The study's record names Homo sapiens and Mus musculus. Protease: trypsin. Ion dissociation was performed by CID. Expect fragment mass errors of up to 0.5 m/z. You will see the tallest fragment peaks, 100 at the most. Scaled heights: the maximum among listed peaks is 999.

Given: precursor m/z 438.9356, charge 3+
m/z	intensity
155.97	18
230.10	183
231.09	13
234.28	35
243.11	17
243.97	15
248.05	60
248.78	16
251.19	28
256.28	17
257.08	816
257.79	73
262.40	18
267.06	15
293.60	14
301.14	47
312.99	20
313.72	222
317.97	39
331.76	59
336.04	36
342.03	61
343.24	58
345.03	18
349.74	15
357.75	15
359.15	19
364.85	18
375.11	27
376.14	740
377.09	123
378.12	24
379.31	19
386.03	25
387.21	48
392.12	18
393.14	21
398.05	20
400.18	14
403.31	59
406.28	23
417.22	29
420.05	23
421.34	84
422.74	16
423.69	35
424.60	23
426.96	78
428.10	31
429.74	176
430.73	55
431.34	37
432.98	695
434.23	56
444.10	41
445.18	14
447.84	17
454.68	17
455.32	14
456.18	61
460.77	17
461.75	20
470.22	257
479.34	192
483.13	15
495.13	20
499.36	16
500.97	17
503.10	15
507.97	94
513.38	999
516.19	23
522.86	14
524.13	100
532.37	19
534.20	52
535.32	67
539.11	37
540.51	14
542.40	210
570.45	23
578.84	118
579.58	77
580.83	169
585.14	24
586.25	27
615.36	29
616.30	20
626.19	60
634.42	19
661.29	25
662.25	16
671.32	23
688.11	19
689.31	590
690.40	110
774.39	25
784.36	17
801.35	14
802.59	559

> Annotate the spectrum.
257.08 [y2++]; 313.72 [y3++]; 376.14 [y1]; 377.09 [y1 isotope]; 432.98 [prec-H2O+++]; 470.22 [b7++]; 507.97 [y7++]; 513.38 [y2]; 542.40 [b4]; 689.31 [b5]; 690.40 [b5 isotope]; 802.59 [b6]

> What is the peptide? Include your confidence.
[+229.1629]-APGSFLHK[+229.1629]
Est. probability: 0.99

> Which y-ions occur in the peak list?
y1, y2, y3 and y7.

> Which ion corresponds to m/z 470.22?
m/z 470.22 is identified as b7++, representing the first 7 residues (APGSFLH), charge 2+.